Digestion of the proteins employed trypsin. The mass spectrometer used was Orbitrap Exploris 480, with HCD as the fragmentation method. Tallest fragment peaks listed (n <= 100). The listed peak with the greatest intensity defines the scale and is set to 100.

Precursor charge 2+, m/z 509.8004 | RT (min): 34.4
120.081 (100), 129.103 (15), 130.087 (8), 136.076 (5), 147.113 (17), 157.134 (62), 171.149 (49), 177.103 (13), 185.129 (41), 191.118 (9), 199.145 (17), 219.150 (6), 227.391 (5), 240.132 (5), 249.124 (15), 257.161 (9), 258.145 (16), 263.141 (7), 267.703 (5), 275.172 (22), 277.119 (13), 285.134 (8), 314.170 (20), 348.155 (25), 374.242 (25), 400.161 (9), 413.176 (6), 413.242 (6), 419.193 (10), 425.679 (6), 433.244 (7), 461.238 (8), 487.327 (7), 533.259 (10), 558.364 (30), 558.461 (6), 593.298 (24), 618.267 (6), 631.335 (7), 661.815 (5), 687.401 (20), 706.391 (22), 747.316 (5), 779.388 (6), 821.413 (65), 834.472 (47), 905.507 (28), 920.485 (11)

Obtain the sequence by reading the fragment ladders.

Precursor m/z 509.8004 at 2+ works out to 1017.586 Da neutral mass.

y series (read from the C-terminus; start 19.018, water plus a proton):
y1 147.113: +128.095 = K
y2 275.172: +128.059 = Q
y3 374.242: +99.070 = V
y4 487.327: +113.085 = L/I
y5 558.364: +71.037 = A
y6 687.401: +129.037 = E
y7 834.472: +147.071 = F
y8 905.507: +71.035 = A
Intact peptide (MH+) less the final y ion: 113.09 = L/I

Beginning at a proton (1.007), read the b ions from the N-terminus:
b2 185.129: +184.122 = maybe A + L/I; order not shown
b4 461.238: +276.109 = maybe E + F; order not shown

Match: IAFEAIVQK, calculated mass 1017.586 Da. Caveat: nothing in these steps tells L from I.

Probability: 99%
Identified fragments: 120.081 -> immonium F, 157.134 -> a2, 834.472 -> y7, 185.129 -> b2, 558.364 -> y5, 905.507 -> y8, 348.155 -> int(AFE), 374.242 -> y3, 275.172 -> y2, 314.170 -> int(EAI), 687.401 -> y6, 147.113 -> y1, 258.145 -> y2-17, 249.124 -> int(FE-28), 129.103 -> y1-18, 277.119 -> int(FE), 419.193 -> int(AFEA), 257.161 -> y2-18, 130.087 -> y1-17, 461.238 -> b4, 487.327 -> y4, 433.244 -> a4, 413.242 -> int(EAIV)